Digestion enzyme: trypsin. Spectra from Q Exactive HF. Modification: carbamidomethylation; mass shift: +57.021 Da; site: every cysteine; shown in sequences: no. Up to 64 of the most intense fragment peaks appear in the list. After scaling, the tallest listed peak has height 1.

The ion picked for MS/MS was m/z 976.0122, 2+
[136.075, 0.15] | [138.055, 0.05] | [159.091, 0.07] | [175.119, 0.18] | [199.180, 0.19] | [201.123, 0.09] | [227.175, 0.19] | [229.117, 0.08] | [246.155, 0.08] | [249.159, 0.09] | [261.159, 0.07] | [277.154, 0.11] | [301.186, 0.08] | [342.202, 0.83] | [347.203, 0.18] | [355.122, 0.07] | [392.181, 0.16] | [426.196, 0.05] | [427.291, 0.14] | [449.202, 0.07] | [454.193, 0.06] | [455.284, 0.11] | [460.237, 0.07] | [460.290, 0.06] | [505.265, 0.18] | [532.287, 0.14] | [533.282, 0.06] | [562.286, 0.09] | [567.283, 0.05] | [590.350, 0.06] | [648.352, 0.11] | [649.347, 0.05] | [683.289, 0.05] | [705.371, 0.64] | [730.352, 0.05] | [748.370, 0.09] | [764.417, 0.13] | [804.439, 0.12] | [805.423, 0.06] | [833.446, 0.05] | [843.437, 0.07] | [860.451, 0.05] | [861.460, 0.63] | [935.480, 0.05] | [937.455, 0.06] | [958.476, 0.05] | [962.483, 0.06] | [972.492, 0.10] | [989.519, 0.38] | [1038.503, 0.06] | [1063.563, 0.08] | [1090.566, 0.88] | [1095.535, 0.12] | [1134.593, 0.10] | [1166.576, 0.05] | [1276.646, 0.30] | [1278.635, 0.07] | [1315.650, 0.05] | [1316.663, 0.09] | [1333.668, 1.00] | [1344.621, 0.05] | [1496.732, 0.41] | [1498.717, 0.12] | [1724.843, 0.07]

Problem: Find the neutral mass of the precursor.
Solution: 1950.010 Da, calculated as (m/z − 1.00728) × 2.

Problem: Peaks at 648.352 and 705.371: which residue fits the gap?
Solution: Taking the difference yields 57.019, in agreement with glycine (G), residue mass 57.021.

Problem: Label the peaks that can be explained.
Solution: 175.119 is y1 +R, 246.155 is y2 +A, 347.203 is y3 +T, 460.290 is y4 +I, 648.352 is y6 +GM, 705.371 is y7 +G, 804.439 is y8 +V, 989.519 is y10 +QG, 1276.646 is y12 +WT, 1333.668 is y13 +G, 1496.732 is y14 +Y, 1724.843 is y16 +DL, 227.175 is b2 +LL, 342.202 is b3 +D, 455.284 is b4 +L, 1090.566 is b9, 972.492 is y10-NH3, 1315.650 is y13-H2O, 843.437 is b7-H2O, 199.180 is a2, 427.291 is a4, 201.123 is internal-LD-CO, 229.117 is internal-LD, 249.159 is internal-LY-CO, 277.154 is internal-LY, 392.181 is internal-DLY, 449.202 is internal-DLYG, 505.265 is internal-LDLY, 136.075 is Imm-Y, 159.091 is Imm-W

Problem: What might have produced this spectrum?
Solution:
  LLDLYGWTQGVGGMITAR: 99%

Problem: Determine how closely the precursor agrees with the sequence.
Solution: m/z calculated: 976.0089. Resulting error: +3.3 ppm.

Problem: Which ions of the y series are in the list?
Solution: y1, y2, y3, y4, y6, y7, y8, y10, y12, y13, y14 and y16.